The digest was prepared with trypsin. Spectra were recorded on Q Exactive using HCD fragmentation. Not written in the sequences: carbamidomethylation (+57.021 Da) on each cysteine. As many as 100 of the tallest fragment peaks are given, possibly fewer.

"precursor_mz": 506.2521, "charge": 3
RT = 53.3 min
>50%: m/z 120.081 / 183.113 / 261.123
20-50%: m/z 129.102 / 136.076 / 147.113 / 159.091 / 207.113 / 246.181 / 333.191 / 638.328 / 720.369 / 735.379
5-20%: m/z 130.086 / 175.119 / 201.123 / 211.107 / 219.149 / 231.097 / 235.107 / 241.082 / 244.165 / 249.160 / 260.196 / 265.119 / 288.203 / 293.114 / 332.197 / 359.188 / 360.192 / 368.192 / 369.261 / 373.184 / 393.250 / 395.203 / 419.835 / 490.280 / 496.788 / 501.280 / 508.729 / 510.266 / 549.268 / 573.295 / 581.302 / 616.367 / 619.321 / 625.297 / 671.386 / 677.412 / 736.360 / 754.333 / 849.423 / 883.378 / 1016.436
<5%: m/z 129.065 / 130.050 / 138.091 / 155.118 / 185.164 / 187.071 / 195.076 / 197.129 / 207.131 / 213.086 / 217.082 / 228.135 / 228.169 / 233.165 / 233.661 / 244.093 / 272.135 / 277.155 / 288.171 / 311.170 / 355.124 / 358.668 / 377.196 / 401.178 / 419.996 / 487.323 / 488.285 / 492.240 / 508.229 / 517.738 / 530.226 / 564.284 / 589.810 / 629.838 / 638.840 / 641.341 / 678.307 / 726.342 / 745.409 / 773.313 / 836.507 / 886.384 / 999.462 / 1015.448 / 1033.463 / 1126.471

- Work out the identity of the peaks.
  129.102,y1-H2O+
130.086,y1-NH3+
147.113,y1+
231.097,a2+
241.082,b2-H2O+
244.165,y4++
260.196,y2+
487.323,y4+
510.266,b4-H2O+
564.284,y9-H2O++
573.295,y9++
616.367,y5+
625.297,b5-H2O+
629.838,y10++
745.409,y6+
754.333,b6-H2O+
883.378,b7-H2O+
1126.471,b9-H2O+

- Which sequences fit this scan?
  #1 EEIRDEEENIIK [0.99]
Probably co-isolated: YETELAMR, charge 2, m/z 506.74; its peaks: y1+ 175.119, b2+ 293.114, y3+ 377.196, y4+ 490.280, y5+ 619.321, y6+ 720.369